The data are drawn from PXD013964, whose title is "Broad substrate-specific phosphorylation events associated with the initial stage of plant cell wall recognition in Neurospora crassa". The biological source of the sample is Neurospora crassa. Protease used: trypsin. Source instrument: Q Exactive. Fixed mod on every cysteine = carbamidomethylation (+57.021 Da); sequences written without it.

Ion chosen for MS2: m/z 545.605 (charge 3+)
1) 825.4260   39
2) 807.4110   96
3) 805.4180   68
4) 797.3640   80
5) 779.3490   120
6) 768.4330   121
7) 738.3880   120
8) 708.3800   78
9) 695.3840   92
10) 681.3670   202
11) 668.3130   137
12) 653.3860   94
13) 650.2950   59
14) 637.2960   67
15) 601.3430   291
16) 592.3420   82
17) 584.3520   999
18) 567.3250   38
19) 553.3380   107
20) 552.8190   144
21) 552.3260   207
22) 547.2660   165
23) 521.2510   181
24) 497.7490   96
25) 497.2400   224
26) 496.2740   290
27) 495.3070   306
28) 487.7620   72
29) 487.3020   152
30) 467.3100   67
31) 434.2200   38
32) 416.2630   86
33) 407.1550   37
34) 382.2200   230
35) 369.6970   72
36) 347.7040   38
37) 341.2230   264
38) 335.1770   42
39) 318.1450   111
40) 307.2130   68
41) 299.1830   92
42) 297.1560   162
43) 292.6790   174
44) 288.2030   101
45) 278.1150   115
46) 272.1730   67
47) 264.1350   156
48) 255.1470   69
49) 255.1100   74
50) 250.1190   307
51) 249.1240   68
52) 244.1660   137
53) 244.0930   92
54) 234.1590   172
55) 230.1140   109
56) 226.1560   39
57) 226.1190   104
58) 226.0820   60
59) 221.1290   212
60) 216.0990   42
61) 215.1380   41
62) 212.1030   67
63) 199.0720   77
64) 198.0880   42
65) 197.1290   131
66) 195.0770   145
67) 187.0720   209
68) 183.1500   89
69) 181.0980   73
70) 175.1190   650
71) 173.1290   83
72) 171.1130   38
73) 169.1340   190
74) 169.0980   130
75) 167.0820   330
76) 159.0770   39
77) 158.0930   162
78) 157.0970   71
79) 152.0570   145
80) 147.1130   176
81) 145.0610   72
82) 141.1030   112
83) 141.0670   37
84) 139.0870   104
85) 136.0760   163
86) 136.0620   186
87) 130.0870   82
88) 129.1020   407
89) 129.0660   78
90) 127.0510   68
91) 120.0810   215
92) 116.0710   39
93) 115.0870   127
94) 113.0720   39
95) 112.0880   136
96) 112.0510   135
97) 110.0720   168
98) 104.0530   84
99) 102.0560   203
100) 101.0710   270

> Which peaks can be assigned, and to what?
imm(Q) (101.07), imm(E) (102.06), imm(R-NH3) (112.09), y1-NH3 (158.09), y1 (175.12), int. GEG-H2O (226.08), int. GEG (244.09), y2 (288.20), y5 2+ (292.68), int. QPA (297.16), b3 (299.18), b8-H3PO4 2+ (369.70), b4-H3PO4 (382.22), y3 (416.26), y4 (487.30), b5-H3PO4 (495.31), b6-H3PO4 (552.33), y5-NH3 (567.33), y5 (584.35), b6 (650.30), b7-H3PO4 (681.37), y6-NH3 (695.38), b8-H3PO4 (738.39), b7 (779.35), b9-H3PO4 (825.43)

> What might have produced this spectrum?
* RAAT[+79.9663]IGEGSQPAQLR (very strong, 99%)

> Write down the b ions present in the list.
b3, b6 and b7.

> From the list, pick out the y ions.
y1, y2, y3, y4 and y5.

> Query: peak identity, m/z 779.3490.
The ion b7 accounts for m/z 779.3490: the first 7 residues (RAATIGE), charge 1+.

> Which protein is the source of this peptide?
Uncharacterized protein (NCU00127, Q7RYK2), residues 46 to 60.